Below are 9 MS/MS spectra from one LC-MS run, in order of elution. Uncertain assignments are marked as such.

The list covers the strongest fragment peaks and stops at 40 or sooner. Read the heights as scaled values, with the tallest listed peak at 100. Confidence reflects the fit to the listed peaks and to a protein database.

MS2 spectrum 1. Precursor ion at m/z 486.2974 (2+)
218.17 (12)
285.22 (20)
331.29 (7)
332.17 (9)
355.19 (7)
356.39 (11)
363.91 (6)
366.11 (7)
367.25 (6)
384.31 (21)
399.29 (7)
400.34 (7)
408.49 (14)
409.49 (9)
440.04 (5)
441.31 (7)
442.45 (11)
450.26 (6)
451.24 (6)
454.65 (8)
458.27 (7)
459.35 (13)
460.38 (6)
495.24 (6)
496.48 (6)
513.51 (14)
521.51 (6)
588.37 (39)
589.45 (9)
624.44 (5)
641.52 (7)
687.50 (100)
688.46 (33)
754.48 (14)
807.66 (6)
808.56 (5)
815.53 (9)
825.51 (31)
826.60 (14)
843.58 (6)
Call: (fo)-KKVEQLAK
Confidence in the match: fairly confident
Assigned peaks: y2 at 218.17, b2 at 285.22, y3 at 331.29, a3 at 356.39, b3 at 384.31, y7^2 at 408.49, y4-H2O at 441.31, y4 at 459.35, b4-H2O at 495.24, y5 at 588.37, y5 13C at 589.45, b5-NH3 at 624.44, b5 at 641.52, y6 at 687.50, y6 13C at 688.46, b6 at 754.48, y7 at 815.53, b7 at 825.51, b7 13C at 826.60

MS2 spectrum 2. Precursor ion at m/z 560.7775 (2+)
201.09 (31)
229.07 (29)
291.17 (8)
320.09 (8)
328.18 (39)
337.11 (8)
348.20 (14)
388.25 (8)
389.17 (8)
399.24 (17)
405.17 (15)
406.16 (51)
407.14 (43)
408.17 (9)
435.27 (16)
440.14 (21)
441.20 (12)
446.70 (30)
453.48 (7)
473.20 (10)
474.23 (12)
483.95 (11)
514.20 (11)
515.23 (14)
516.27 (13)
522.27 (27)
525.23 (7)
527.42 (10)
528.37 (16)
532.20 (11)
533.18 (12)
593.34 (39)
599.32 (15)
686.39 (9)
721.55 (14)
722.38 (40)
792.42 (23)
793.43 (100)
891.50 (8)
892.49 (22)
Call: DLVAQ(deam)ASSGSGK
Confidence in the match: confident
Assigned peaks: a2 at 201.09, b2 at 229.07, y3 at 291.17, b3 at 328.18, y4 at 348.20, b4 at 399.24, y5 at 435.27, y10^2 at 446.70, y6 at 522.27, b5 at 528.37, y7 at 593.34, b6 at 599.32, b7 at 686.39, y8 at 722.38, y9 at 793.43, y10 at 892.49

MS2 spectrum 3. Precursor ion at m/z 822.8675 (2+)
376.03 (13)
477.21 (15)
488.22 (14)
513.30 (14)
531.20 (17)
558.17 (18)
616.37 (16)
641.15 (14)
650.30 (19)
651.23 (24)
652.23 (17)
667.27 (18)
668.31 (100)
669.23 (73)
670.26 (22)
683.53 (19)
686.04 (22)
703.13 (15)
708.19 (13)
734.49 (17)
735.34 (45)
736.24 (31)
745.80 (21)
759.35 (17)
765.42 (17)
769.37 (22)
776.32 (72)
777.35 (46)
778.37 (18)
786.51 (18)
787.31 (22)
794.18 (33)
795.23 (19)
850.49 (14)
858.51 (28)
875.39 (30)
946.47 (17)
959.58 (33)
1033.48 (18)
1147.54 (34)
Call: YDAFGGSAVC(cam)QGQAGR selected as M+1
Confidence in the match: confident
Assigned peaks: y5 at 488.22, y6 at 616.37, y14^2 at 683.53, y7-NH3 at 759.35, b8 at 769.37, y7 at 776.32, y7 13C at 777.35, y8 at 875.39, y9 at 946.47, y10 at 1033.48, y12 at 1147.54

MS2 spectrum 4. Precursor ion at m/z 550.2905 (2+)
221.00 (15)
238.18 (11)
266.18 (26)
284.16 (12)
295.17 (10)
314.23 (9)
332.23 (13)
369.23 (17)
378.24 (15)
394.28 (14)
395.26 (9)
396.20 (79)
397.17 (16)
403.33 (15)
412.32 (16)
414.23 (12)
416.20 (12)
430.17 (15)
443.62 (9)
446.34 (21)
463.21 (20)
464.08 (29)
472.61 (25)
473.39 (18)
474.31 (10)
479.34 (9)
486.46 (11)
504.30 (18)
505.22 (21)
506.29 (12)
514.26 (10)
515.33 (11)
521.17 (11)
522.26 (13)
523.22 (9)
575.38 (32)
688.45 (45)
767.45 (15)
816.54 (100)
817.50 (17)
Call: (ac)-LQQLEEAAR
Confidence in the match: leaning
Assigned peaks: b2-H2O at 266.18, b2 at 284.16, b3-H2O at 394.28, b3 at 412.32, y4 at 446.34, y5 at 575.38, y6 at 688.45, y7 at 816.54, y7 13C at 817.50

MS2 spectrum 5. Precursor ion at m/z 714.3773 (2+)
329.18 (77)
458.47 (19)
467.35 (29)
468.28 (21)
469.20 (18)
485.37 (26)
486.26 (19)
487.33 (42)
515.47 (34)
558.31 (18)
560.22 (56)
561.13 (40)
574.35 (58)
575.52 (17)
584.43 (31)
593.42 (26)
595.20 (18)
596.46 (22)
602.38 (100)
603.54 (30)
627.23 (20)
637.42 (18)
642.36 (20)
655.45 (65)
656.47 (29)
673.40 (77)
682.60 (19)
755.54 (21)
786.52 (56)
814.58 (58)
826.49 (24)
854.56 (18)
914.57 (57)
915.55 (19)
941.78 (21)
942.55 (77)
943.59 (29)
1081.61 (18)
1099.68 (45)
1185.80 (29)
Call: unknown

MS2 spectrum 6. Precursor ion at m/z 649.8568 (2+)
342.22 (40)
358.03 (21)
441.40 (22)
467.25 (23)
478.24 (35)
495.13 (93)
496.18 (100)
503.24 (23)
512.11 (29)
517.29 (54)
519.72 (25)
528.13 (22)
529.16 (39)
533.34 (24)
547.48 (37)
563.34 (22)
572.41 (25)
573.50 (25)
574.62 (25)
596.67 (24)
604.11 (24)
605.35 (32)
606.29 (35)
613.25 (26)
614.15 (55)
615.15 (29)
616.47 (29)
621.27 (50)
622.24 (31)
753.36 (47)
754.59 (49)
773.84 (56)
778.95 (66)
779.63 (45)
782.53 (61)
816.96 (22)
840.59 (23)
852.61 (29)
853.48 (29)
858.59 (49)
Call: no peptide assigned

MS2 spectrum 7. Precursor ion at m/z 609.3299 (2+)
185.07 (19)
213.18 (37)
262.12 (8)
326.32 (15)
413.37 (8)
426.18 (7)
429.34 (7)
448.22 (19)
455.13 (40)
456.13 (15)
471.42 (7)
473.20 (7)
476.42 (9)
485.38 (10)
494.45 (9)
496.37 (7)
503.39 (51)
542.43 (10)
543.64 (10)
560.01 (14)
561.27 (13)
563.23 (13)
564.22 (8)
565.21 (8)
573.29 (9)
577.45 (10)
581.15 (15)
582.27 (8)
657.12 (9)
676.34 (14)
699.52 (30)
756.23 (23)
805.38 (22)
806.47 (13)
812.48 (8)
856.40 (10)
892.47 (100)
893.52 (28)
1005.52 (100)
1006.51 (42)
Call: VLIST(fo)DLWSR
Confidence in the match: fairly confident
Assigned peaks: a2 at 185.07, b2 at 213.18, y2 at 262.12, b3 at 326.32, b4 at 413.37, y3 at 448.22, y8-H2O^2 at 494.45, y8^2 at 503.39, b5 at 542.43, y9^2 at 560.01, y4 at 561.27, y5 at 676.34, y6 at 805.38, y6 13C at 806.47, y7 at 892.47, y7 13C at 893.52, y8 at 1005.52, y8 13C at 1006.51

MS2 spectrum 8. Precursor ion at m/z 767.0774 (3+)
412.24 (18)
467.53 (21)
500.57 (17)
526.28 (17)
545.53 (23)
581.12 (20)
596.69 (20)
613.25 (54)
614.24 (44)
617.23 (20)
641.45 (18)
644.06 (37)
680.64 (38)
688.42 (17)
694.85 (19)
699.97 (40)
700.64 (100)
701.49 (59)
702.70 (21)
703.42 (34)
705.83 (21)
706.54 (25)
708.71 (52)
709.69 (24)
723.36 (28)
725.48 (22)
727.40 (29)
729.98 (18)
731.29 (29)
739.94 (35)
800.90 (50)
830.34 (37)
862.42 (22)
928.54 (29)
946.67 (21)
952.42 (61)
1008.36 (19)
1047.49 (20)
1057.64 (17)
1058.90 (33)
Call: not identified

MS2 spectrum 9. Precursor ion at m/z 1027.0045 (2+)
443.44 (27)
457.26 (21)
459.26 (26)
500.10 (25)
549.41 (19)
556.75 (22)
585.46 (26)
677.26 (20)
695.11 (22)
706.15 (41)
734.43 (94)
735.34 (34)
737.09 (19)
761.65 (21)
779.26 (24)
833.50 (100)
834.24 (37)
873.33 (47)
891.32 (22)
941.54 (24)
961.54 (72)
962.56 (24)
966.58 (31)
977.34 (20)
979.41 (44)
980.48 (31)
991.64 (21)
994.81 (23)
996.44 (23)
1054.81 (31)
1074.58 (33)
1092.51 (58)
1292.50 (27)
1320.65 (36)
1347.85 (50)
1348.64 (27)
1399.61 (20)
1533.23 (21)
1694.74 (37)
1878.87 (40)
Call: (+26)-TSAFC(cam)IC(cam)LLQVC(cam)QSALR
Confidence in the match: tentative
Assigned peaks: y10-H2O^2 at 585.46, b6 at 706.15, y6 at 734.43, y6 13C at 735.34, y7 at 833.50, y8 at 961.54, y8 13C at 962.56, b8 at 979.41, b8 13C at 980.48, y9 at 1074.58, b9 at 1092.51, y11 at 1347.85, b14 at 1694.74, b16 at 1878.87

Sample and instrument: The specimen is from Trypanosoma cruzi Dm28c. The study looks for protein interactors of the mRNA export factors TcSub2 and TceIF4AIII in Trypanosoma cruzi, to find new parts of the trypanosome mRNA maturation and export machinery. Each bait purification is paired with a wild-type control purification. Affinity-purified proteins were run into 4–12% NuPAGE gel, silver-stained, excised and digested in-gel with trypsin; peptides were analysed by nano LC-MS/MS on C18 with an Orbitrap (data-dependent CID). Sample details: strain: Dm28c; treatment: pull-down bait TceIF4AIII. Proteins were digested with trypsin. Source instrument: LTQ Orbitrap XL ETD. Expect fragment mass errors of up to 0.5 m/z.